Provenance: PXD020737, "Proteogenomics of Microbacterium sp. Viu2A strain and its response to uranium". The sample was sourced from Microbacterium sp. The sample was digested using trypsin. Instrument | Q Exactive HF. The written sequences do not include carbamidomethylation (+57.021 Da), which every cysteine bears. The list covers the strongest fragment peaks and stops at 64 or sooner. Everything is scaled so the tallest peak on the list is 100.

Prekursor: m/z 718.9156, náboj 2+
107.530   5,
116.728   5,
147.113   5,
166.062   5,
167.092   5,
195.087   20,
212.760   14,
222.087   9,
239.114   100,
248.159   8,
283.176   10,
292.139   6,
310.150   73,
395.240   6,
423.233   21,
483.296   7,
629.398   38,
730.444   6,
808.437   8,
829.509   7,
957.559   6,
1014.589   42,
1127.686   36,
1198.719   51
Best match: THAIGQVTPGKVTK
Confidence: 99%
Other contenders: none in contention
Modified residues: none | Molecular formula: C63H109N19O19 | Calculated mass: 1435.8147 Da | Error: +1.3 ppm | Share of listed intensity explained: 85% | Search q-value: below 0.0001
Peak annotations:
- y(1), 147.113
- b(2), 239.114
- y(2), 248.159
- internal PGK, 283.176
- b(3)-H2O, 292.139
- b(3), 310.150
- a(4), 395.240
- b(4), 423.233
- y(6), 629.398
- y(7), 730.444
- b(8), 808.437
- y(8), 829.509
- y(9), 957.559
- y(10), 1014.589
- y(11), 1127.686
- y(12), 1198.719